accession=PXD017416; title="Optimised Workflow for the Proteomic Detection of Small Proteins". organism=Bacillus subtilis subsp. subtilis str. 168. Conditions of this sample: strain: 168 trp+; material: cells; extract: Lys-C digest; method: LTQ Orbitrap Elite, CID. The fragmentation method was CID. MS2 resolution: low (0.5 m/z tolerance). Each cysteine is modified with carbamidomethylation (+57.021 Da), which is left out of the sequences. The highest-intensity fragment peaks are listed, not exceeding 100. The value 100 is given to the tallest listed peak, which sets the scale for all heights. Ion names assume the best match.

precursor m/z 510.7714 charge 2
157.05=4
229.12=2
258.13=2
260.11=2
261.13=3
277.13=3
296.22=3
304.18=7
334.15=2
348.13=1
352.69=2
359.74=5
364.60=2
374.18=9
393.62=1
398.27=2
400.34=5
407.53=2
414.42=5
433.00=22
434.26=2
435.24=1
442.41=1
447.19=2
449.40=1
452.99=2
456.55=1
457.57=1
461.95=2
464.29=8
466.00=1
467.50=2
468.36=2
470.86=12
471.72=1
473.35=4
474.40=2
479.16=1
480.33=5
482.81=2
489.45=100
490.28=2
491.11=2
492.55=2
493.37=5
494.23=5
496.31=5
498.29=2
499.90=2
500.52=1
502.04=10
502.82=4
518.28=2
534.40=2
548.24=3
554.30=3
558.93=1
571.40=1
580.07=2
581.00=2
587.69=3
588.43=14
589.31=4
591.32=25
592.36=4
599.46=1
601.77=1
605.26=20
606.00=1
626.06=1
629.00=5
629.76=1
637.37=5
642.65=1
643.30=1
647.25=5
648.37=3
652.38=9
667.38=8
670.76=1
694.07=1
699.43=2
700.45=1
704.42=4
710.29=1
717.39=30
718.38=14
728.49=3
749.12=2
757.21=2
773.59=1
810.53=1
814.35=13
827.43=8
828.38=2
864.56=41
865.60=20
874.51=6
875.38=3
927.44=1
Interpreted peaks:
374.18 y3
473.35 y4
588.43 y5
717.39 y6
864.56 y7
157.05 b1
304.18 b2
548.24 b4
647.25 b5
874.51 b7
699.43 y6-18
433.00 y7^2+ or b3
502.04 precursor-18^2+
589.31 y5 13C
700.45 y6-18 13C
718.38 y6 13C
865.60 y7 13C
875.38 b7 13C
Interpretation: [+43.0058]-LFEDVNIK (confidence 0.90)
Modified residues: carbamylation on the N-terminus | Molecular formula: C46H73N11O15 | Calculated monoisotopic mass: 1019.5288 Da | Error: -0.5 ppm | Intensity explained: 35% | Protein: Uncharacterized ABC transporter ATP-binding protein YkpA (ykpA, O31716) | Species: Bacillus subtilis | Residues whose order the peaks leave open: N6-I7